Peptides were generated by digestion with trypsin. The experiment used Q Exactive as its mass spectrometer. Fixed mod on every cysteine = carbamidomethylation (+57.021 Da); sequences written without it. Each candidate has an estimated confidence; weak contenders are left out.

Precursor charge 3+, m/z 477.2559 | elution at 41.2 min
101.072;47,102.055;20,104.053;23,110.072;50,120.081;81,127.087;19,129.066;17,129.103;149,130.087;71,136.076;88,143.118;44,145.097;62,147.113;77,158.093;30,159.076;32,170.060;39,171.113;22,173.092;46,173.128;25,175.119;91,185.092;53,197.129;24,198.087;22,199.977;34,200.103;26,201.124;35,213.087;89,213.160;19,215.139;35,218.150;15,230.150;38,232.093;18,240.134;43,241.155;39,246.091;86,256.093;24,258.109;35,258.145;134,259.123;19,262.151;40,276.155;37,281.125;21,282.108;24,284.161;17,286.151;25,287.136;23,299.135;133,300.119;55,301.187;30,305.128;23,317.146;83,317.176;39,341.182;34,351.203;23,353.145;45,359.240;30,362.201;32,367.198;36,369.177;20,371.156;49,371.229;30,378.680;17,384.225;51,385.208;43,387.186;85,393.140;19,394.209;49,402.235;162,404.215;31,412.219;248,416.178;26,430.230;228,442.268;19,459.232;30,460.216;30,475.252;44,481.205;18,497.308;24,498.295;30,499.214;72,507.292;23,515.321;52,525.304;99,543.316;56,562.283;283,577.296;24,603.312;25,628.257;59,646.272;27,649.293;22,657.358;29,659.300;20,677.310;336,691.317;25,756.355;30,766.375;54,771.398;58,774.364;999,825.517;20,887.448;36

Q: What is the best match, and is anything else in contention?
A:
1. TASGIIIPDSAQEK (0.99)

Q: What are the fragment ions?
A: 774.364 -> y(7); 677.310 -> y(6); 562.283 -> y(5); 412.219 -> b(5)-H2O; 430.230 -> b(5); 402.235 -> a(5); 129.103 -> y(1)-H2O; 258.145 -> y(2)-H2O; 299.135 -> b(4)-H2O; 525.304 -> b(6)-H2O; 213.087 -> internal-PD; 387.186 -> y(3)-NH3; 317.146 -> b(4); 147.113 -> y(1); 499.214 -> internal-PDSAQ; 130.087 -> y(1)-NH3; 145.097 -> a(2); 628.257 -> internal-PDSAQE; 543.316 -> b(6); 300.119 -> internal-PDS; 185.092 -> internal-PD-CO; 515.321 -> a(6); 371.156 -> internal-PDSA; 101.072 -> Imm-Q; 173.092 -> b(2); 143.118 -> internal-GI-CO; 475.252 -> y(4); 276.155 -> y(2); 887.448 -> y(8); 258.109 -> internal-QE; 159.076 -> internal-AS; 404.215 -> y(3); 371.229 -> internal-SGII; 756.355 -> y(7)-H2O; 200.103 -> internal-AQ; 416.178 -> internal-SAQE; 282.108 -> internal-PDS-H2O; 287.136 -> internal-SAQ; 171.113 -> internal-GI; 659.300 -> y(6)-H2O; 102.055 -> Imm-E; 378.680 -> y(7)-H2O²⁺

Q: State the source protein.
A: Co-chaperonin GroES (groS, A0A0B7H2J8, Treponema phagedenis), residues 21 to 34.

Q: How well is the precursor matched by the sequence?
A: The theoretical m/z is 477.2560, which gives an error of -0.1 ppm.

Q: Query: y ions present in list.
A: y1, y2, y3, y4, y5, y6, y7 and y8.